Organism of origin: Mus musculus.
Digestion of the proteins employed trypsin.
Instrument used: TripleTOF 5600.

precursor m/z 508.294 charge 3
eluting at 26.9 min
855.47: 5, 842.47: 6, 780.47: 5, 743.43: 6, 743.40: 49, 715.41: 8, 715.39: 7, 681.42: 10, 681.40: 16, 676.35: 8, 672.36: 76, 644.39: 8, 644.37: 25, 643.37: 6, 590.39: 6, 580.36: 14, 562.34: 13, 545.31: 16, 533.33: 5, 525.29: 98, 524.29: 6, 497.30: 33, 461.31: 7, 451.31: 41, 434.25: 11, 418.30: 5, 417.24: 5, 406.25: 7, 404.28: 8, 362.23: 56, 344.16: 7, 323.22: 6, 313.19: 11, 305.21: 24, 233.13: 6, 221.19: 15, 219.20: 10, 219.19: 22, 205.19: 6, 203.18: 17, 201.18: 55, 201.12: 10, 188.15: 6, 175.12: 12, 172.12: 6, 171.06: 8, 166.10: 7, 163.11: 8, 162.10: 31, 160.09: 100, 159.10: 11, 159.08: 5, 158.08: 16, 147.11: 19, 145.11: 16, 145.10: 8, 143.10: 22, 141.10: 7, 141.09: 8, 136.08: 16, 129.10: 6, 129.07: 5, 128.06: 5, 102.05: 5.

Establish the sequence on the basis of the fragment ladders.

Since the precursor at m/z 508.294 has charge 3+, its neutral mass is 1521.860 Da.

y series read C-terminus first; origin at water plus a proton (19.018):
y1 451.31: +432.29 = K(+304.21)
y2 580.36: +129.05 = E
y3 681.40: +101.04 = T
y4 780.47: +99.07 = V
Beyond the last y ion, up to the whole peptide (MH+): 742.40 = unidentified residues

b ladder (N-terminus first), start = proton (1.007):
b1 362.23: +361.22 = G with the terminal +304.21
b2 525.29: +163.06 = Y
b3 672.36: +147.07 = F
b4 743.40: +71.04 = A
b5 842.47: +99.07 = V
Gap from the last b ion to MH+ - H2O: 662.39 = unidentified residues

The matching sequence is [iTRAQ8plex]-GYFAVTEK[iTRAQ8plex], which has a calculated mass of 1521.865 Da.

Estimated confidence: 0.99
What each peak is: 451.31 y1 | 580.36 y2 | 681.40 y3 | 780.47 y4 | 362.23 b1 | 525.29 b2 | 672.36 b3 | 743.40 b4 | 842.47 b5 | 562.34 y2-H2O | 497.30 a2 | 644.37 a3 | 201.12 internal VT | 102.05 imm. E | 136.08 imm. Y | 305.21 intact tag